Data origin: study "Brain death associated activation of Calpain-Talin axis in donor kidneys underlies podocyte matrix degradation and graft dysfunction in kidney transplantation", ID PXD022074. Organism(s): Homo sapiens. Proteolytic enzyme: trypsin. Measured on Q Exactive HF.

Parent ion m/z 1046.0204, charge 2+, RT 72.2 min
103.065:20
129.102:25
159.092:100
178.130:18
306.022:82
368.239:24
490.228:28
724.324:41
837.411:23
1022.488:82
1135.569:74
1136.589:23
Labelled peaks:
- 490.23: y4
- 724.32: y6 +YA
- 837.41: y7 +I
- 1022.49: y9 +GQ
- 1135.57: y10 +L
- 129.10: y1-H2O
- 159.09: imm(W)
Interpretation: GLWGGEGWILGQIYANNDK (confidence 0.90)
Mods: none
Formula: C96H139N25O28
Calculated mass: 2090.0221 Da
Precursor mass error: +2.0 ppm
Explained intensity: 69%
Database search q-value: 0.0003
Protein: Large ribosomal subunit protein bL28m (MRPL28, Q13084)
Location: 78-96
Protein's organism: Homo sapiens
Neutral mass: 2090.026 Da